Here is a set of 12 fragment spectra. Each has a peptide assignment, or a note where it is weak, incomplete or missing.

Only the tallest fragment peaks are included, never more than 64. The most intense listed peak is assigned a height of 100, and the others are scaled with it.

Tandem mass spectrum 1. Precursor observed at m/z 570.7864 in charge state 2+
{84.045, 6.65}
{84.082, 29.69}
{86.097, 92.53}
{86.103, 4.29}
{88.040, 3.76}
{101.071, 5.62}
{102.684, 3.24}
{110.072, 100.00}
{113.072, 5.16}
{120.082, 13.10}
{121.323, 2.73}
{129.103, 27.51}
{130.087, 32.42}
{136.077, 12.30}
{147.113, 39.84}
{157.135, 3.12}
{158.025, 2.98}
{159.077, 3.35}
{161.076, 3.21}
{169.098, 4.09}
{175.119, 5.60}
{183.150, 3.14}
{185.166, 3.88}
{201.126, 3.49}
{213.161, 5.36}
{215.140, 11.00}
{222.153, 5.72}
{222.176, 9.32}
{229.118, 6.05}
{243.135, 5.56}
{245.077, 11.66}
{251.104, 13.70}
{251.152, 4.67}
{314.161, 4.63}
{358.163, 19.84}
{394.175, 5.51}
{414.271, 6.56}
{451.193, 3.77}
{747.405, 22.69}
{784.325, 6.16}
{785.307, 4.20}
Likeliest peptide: (+27.99)-DIHGFEGPIK, probability 0.40 or none of these, probability 0.60
Fragment assignments:
84.045,imm. E-H2O
84.082,imm. K-NH3
86.097,imm. L/I
88.040,imm. D
110.072,imm. H
120.082,imm. F
129.103,y1-H2O
130.087,y1-NH3
147.113,y1
229.118,a2
251.152,IH internal
394.175,b3
414.271,y4
451.193,b4
747.405,y7
784.325,b7

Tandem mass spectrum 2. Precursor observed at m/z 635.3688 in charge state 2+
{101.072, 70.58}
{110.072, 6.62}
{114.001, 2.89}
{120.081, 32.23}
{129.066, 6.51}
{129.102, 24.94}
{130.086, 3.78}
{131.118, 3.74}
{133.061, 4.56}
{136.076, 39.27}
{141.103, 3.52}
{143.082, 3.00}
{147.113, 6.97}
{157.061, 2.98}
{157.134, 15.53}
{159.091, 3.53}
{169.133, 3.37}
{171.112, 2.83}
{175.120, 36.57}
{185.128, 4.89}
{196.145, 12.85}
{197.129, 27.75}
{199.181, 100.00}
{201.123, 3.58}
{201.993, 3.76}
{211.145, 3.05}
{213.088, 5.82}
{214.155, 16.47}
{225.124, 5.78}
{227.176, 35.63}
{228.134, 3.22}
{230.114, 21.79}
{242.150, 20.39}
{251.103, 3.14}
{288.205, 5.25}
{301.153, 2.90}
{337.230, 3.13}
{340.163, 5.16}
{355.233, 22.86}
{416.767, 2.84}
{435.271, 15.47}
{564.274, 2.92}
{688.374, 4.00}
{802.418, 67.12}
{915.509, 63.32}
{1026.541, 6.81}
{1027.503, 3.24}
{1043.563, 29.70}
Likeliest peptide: LLQINN(-17.03)GVFIR, probability 0.40 or LLQIN(-17.03)NGVFIR, probability 0.35 or none of these, probability 0.25
Localization is not certain.
Fragment assignments (best match):
101.072,imm. Q
120.081,imm. F
175.120,y1
199.181,a2
214.155,LQ-CO internal
227.176,b2
228.134,IN internal
242.150,LQ internal
288.205,y2
337.230,b3-H2O
355.233,b3
435.271,y3
688.374,y6
802.418,y7
915.509,y8
1026.541,y9-NH3
1043.563,y9

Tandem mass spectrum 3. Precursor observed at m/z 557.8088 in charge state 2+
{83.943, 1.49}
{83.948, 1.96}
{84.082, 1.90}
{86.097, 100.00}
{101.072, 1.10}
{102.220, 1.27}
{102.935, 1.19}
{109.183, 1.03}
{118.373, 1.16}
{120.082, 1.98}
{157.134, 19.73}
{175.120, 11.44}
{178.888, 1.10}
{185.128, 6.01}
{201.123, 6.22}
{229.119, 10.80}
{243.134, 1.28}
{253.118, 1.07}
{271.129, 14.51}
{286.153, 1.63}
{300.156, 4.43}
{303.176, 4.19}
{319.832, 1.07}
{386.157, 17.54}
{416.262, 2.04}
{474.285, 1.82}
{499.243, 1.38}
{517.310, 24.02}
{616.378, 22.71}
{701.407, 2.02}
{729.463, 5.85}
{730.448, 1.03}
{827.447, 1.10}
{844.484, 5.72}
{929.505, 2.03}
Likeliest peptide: (+27.99)-EIDLVTLQR, probability 0.85 or none of these, probability 0.15
Modified residues: formylation on the N-terminus; Molecular formula: C48H83N13O17; Calculated monoisotopic mass: 1113.6030 Da; Precursor error: +0.1 ppm; From protein: BCAS2 protein (SMACR_03234, A0A8S8ZWN6); Residues whose order the peaks leave open: E1-I2
Fragment assignments:
86.097,imm. L/I
101.072,imm. Q
175.120,y1
201.123,VT internal
229.119,ID internal
243.134,a2
253.118,b2-H2O
271.129,b2
286.153,y2-NH3
303.176,y2
386.157,b3
416.262,y3
499.243,b4
517.310,y4
616.378,y5
729.463,y6
844.484,y7

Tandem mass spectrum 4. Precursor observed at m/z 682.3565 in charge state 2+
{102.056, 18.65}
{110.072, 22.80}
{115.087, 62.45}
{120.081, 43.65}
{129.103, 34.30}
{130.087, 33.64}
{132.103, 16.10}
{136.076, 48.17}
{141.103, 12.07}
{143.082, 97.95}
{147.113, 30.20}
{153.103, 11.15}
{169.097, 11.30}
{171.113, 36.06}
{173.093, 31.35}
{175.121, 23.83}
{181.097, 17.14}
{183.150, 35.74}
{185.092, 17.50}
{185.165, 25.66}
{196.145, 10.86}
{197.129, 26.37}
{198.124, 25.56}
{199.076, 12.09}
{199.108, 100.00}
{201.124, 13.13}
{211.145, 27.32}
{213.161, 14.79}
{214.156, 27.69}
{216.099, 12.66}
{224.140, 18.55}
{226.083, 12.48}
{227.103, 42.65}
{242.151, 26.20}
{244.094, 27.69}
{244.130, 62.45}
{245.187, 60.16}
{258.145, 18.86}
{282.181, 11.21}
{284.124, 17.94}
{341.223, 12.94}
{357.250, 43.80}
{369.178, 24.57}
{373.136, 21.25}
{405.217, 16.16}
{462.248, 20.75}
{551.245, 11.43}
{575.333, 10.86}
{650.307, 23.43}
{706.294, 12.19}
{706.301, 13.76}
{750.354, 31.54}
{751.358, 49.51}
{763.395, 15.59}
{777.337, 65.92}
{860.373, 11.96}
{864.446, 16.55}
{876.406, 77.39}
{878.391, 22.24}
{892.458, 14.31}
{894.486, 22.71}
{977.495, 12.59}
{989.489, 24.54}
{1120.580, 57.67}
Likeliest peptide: AATPEGMGPHAVIL, probability 0.55 or none of these, probability 0.45
Fragment assignments:
102.056,imm. E
110.072,imm. H
115.087,a2
132.103,y1
143.082,b2
244.130,b3
245.187,y2
284.124,PEG internal
894.486,y9
1120.580,y11

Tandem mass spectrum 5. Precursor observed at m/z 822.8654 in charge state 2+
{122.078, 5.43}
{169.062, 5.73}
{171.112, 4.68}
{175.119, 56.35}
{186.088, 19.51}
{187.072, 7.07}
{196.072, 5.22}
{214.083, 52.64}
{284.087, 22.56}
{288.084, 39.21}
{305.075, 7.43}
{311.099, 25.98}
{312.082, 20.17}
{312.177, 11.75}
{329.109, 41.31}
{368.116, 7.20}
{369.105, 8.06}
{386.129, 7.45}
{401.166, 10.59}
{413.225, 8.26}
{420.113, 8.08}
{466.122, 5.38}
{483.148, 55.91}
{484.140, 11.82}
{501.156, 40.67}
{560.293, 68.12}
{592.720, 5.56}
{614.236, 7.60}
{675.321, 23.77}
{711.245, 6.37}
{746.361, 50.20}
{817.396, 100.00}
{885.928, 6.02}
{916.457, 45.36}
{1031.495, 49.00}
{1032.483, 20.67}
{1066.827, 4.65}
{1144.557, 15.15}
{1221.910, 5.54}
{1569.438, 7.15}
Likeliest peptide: (+27.99)-NADGDLDVAADFTHR, probability 0.35 or none of these, probability 0.65
Fragment assignments:
171.112,VA internal
175.119,y1
186.088,a2
187.072,AD internal
196.072,b2-H2O
214.083,b2
288.084,DGD internal
311.099,b3-H2O
312.082,b3-NH3
312.177,y2
329.109,b3
368.116,b4-H2O
369.105,b4-NH3
386.129,b4
401.166,DGDL internal
413.225,y3
483.148,b5-H2O
501.156,b5
560.293,y4
614.236,b6
675.321,y5
746.361,y6
817.396,y7
916.457,y8
1031.495,y9
1144.557,y10

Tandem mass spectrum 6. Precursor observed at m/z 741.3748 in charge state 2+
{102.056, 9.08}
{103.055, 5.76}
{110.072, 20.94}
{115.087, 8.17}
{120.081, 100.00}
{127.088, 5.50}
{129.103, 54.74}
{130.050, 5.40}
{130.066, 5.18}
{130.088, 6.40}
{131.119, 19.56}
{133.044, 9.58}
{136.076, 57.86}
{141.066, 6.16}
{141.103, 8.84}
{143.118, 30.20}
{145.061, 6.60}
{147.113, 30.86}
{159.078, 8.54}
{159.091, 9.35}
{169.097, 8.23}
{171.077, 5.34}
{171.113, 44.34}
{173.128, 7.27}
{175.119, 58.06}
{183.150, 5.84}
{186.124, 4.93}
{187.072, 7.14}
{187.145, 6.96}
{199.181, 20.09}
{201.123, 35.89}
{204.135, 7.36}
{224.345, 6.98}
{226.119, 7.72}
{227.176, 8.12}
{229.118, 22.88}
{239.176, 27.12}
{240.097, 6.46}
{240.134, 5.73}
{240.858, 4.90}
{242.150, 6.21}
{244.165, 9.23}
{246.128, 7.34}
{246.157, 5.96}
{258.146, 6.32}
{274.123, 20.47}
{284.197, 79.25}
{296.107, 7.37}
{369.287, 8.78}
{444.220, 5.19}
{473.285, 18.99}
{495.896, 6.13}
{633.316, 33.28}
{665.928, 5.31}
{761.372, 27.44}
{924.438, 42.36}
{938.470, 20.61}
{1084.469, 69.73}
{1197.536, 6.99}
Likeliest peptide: LGLLC(+57.02)YQC(+57.02)GGALR with an M+1 precursor, probability 0.99
Modified residues: carbamidomethylation on C5 and carbamidomethylation on C8; Molecular formula: C63H105N19O18S2; Calculated monoisotopic mass: 1479.7326 Da; From protein: LRG1 protein (SMACR_04349, A0A8S8ZY15); Residues whose order the peaks leave open: L1-G2, G9-L12
Fragment assignments:
133.044,imm. C(cam)
136.076,imm. Y
143.118,a2
171.113,b2
175.119,y1
199.181,LL-CO internal
227.176,LL internal
242.150,GAL internal
246.128,LC(+57.02)-CO internal
274.123,LC(+57.02) internal
284.197,b3
473.285,y5
633.316,y6
761.372,y7
924.438,y8
1084.469,y9

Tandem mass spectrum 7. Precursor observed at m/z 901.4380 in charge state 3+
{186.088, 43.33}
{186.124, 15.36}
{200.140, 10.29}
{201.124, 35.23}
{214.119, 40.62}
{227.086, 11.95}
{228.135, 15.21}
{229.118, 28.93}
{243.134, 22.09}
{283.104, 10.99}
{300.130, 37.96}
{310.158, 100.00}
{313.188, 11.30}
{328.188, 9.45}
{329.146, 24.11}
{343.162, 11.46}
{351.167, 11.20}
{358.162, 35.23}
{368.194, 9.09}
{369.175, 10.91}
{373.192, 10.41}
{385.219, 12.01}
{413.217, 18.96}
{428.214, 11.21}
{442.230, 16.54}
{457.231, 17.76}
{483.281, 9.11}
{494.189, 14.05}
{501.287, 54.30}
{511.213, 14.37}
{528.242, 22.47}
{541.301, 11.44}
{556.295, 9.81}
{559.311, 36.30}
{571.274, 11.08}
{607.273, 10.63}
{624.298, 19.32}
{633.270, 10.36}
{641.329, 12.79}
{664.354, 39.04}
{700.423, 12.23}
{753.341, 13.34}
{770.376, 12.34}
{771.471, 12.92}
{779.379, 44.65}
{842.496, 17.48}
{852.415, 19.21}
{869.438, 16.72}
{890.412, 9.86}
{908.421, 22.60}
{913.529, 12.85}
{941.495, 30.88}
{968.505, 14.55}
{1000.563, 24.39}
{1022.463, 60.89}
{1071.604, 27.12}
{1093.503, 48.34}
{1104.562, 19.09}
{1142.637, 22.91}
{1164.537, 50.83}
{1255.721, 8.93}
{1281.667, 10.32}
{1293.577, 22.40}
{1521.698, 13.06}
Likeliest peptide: ANNLDIEVVNVDLEAANEDYK(+226.08)K, probability 0.90
Modified residues: biotinylation on K21; Molecular formula: C116H184N30O42S; Calculated monoisotopic mass: 2701.2905 Da; Precursor error: +0.6 ppm; From protein: Uncharacterized protein (SMACR_02671, A0A8S9A356); Residues whose order the peaks leave open: A1-N2, N10-V11, D12-L13, K21-K22
Fragment assignments:
186.088,b2
186.124,VN-CO internal
200.140,NL-CO internal
201.124,LD-CO internal
214.119,VN internal
228.135,NL internal
229.118,LD internal
243.134,IE internal
283.104,b3-NH3
300.130,b3
313.188,VVN internal
328.188,EVV internal
329.146,NVD internal
343.162,NLD internal
358.162,DIE internal
385.219,a4
413.217,b4
428.214,VNVD internal
442.230,EVVN internal
457.231,DIEV internal
501.287,y2
511.213,b5-NH3
528.242,b5
624.298,b6-NH3
633.270,DYK(+226.08) internal
641.329,b6
664.354,y3
753.341,b7-NH3
770.376,b7
779.379,y4
852.415,b8-NH3
869.438,b8
890.412,y5-H2O
908.421,y5
968.505,b9
1022.463,y6
1093.503,y7
1164.537,y8
1293.577,y9
1521.698,y11

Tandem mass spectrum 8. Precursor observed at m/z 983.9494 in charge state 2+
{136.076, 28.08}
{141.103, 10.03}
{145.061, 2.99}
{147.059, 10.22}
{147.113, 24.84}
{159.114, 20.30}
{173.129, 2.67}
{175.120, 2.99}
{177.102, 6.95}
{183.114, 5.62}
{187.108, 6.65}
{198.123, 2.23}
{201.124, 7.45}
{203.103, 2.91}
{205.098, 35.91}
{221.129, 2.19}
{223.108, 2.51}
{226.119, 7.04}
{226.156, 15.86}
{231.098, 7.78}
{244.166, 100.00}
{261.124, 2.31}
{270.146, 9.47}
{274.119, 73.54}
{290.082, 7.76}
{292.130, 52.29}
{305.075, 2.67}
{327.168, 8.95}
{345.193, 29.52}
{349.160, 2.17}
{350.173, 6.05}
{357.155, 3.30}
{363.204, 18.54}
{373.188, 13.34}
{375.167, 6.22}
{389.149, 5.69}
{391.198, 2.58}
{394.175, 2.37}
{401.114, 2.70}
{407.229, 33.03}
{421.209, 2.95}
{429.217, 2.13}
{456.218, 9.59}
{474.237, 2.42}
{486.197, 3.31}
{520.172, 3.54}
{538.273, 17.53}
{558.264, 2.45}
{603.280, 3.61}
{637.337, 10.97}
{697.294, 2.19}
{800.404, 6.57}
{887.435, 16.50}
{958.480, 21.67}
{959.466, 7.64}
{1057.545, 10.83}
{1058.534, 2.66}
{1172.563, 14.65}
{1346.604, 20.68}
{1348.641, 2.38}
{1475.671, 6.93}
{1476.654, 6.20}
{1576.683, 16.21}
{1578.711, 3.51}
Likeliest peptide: FGSVTEC(+71.04)DVASYVMYPK, probability 0.90
Modified residues: propionamide on C7; Molecular formula: C88H131N19O28S2; Calculated monoisotopic mass: 1965.8852 Da; Precursor error: -0.5 ppm; From protein: Pyruvate carboxylase (SMACR_05967, A0A8S8ZUM7); Residues whose order the peaks leave open: F1-G2
Fragment assignments:
136.076,imm. Y
145.061,GS internal
147.113,y1
159.114,SV-CO internal
173.129,VT-CO internal
177.102,a2
183.114,VT-H2O internal
187.108,SV internal
201.124,VT internal
203.103,TE-CO internal
205.098,b2
226.156,y2-H2O
231.098,TE internal
244.166,y2
261.124,YP internal
274.119,b3-H2O
290.082,C(+71.04)D internal
292.130,b3
350.173,SYV internal
363.204,a4
373.188,b4-H2O
389.149,C(+71.04)DV internal
391.198,b4
407.229,y3
421.209,VASY internal
474.237,b5-H2O
520.172,TEC(+71.04)D internal
538.273,y4
603.280,b6-H2O
637.337,y5
800.404,y6
887.435,y7
958.480,y8
1057.545,y9
1172.563,y10
1346.604,y11
1475.671,y12
1576.683,y13

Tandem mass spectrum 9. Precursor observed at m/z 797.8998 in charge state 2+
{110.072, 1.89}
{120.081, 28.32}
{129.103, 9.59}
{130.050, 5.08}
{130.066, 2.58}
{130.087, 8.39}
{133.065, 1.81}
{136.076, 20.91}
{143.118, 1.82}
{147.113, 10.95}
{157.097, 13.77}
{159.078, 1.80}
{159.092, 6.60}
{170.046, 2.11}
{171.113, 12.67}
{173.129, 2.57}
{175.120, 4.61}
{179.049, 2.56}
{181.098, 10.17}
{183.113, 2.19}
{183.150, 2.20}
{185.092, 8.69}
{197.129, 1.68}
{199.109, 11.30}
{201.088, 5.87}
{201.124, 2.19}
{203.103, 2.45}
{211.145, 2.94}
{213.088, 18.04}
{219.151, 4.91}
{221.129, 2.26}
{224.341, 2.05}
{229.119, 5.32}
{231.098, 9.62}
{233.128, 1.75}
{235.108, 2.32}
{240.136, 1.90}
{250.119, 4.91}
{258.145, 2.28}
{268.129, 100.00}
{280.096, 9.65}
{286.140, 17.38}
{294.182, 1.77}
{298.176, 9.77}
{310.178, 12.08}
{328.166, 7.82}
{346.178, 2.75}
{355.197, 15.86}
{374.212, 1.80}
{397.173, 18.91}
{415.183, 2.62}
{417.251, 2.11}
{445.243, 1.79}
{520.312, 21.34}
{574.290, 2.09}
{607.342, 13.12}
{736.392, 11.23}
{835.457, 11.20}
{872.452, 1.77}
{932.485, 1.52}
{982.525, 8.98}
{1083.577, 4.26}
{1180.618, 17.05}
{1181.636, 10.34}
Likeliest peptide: (+27.99)-GVTEPTFVESPLYK, probability 0.80 or GVT(+27.99)EPTFVESPLYK, probability 0.05 or none of these, probability 0.15
Localization is not certain.
From protein: Malate dehydrogenase (SMACR_08400, A0A8S8ZBS2)
Fragment assignments (best match):
120.081,imm. F
129.103,y1-H2O
130.087,y1-NH3
136.076,imm. Y
147.113,y1
157.097,a2
171.113,PT-CO internal
173.129,VT-CO internal
181.098,PT-H2O internal
183.113,VT-H2O internal
183.150,PL-CO internal
185.092,b2
199.109,PT internal
201.124,VT internal
203.103,TE-CO internal
211.145,PL internal
213.088,TE-H2O internal
229.119,VE internal
231.098,TE internal
258.145,a3
268.129,b3-H2O
286.140,b3
298.176,SPL internal
310.178,y2
328.166,PTF-H2O internal
346.178,PTF internal
397.173,b4-H2O
415.183,b4
445.243,PTFV internal
520.312,y4
574.290,PTFVE internal
607.342,y5
736.392,y6
835.457,y7
982.525,y8
1083.577,y9
1180.618,y10

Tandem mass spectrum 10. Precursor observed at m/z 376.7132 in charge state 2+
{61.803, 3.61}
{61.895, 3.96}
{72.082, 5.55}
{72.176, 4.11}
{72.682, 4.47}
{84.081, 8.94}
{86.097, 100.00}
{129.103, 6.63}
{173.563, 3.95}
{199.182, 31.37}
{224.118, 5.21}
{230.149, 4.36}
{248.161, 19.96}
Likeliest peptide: KTSTSTK, probability 0.40 or none of these, probability 0.60
Fragment assignments:
84.081,imm. K-NH3
129.103,y1-H2O
230.149,b2
248.161,y2

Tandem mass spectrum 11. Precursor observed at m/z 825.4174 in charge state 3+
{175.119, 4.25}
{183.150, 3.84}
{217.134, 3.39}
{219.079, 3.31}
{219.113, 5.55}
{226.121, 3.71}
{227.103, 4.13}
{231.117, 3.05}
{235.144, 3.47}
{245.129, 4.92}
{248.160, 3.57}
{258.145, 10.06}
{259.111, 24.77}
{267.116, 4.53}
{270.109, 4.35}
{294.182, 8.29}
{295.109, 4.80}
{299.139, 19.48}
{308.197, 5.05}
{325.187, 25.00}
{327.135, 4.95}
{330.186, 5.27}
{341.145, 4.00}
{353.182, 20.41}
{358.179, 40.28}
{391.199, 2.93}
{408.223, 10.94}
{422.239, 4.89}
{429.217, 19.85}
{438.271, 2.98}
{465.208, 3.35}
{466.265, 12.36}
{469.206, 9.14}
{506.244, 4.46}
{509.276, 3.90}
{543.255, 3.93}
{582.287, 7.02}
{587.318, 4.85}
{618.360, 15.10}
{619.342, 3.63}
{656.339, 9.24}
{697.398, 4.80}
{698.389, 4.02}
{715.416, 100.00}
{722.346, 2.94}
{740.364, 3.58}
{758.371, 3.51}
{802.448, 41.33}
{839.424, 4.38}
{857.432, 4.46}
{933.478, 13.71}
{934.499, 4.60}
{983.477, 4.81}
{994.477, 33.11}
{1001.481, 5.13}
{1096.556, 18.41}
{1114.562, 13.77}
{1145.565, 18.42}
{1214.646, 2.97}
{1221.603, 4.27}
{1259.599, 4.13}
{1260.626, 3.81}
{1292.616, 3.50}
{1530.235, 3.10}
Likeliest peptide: EGTAQLSAVSGLVYYMSPPLNFK with an M+2 precursor, probability 0.90
Modified residues: none; Molecular formula: C113H174N26O34S; Calculated monoisotopic mass: 2471.2406 Da; From protein: Translocon Sec61/SecY plug domain-containing protein (SMACR_05120, A0A8S8ZMM1); Residues whose order the peaks leave open: E1-A8, S10-G11, P19-L20, F22-K23
Fragment assignments:
219.079,MS internal
258.145,SAV internal
267.116,YM-CO internal
270.109,b3-H2O
294.182,y2
295.109,YM internal
299.139,YY-CO internal
308.197,PPL internal
325.187,PLN internal
327.135,YY internal
341.145,b4-H2O
391.199,y3-NH3
408.223,y3
422.239,PPLN internal
469.206,b5-H2O
582.287,b6-H2O
618.360,y5
698.389,y6-NH3
715.416,y6
740.364,b8-H2O
758.371,b8
802.448,y7
839.424,b9-H2O
857.432,b9
933.478,y8
983.477,b11-H2O
1001.481,b11
1096.556,y9
1114.562,b12
1259.599,y10

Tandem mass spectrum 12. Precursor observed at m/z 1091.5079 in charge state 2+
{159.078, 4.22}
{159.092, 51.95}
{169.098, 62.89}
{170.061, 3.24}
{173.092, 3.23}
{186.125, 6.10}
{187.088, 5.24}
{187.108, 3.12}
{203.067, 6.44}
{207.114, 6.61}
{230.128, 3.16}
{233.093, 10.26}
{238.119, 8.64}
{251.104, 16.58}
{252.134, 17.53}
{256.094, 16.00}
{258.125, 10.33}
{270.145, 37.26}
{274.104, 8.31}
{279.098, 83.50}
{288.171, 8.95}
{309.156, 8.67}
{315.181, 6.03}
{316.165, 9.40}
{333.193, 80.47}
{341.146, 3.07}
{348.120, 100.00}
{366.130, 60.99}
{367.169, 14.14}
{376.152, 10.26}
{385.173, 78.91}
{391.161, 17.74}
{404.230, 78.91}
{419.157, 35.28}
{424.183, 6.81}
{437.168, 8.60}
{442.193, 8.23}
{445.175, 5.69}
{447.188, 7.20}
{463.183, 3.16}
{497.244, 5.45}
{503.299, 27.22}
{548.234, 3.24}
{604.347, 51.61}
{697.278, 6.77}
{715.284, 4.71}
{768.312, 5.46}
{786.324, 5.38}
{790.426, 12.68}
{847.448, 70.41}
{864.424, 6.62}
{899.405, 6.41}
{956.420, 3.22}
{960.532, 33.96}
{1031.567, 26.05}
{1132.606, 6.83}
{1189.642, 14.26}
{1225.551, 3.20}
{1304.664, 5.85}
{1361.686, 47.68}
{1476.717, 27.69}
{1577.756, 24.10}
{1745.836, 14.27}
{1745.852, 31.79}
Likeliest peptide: YDSAPATDGS(+27.99)GTALGWTVAWK, probability 0.90
Modified residues: formylation on S10; Molecular formula: C98H140N24O33; Calculated monoisotopic mass: 2181.0015 Da; Precursor error: -0.1 ppm; From protein: Streptavidin (P22629); Residues whose order the peaks leave open: Y1-D2, P5-A6, G11-T12, W20-K21
Fragment assignments:
159.078,SA internal
159.092,imm. W
169.098,AP internal
173.092,AT internal
203.067,DS internal
230.128,AW-CO internal
251.104,a2
252.134,PAT-H2O internal
256.094,DSA-H2O internal
258.125,AW internal
270.145,PAT internal
274.104,DSA internal
279.098,b2
315.181,y2-H2O
316.165,y2-NH3
333.193,y2
348.120,b3-H2O
366.130,b3
385.173,PATD internal
404.230,y3
419.157,b4-H2O
437.168,b4
442.193,PATDG internal
503.299,y4
604.347,y5
790.426,y6
847.448,y7
864.424,y17-H2O 2+
960.532,y8
1031.567,y9
1189.642,y11
1304.664,y12
1361.686,y13
1476.717,y14
1577.756,y15
1745.852,y17

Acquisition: Material from Sordaria macrospora was analysed. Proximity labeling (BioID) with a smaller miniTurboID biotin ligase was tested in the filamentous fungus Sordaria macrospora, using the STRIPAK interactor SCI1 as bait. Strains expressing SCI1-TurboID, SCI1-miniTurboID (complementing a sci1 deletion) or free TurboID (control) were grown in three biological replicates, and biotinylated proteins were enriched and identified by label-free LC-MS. Enzymatic digestion was performed using trypsin. The peptides were measured on Q Exactive HF. These are deconvoluted peaks, so an ion of higher charge, the precursor included, can appear at its 1+ m/z.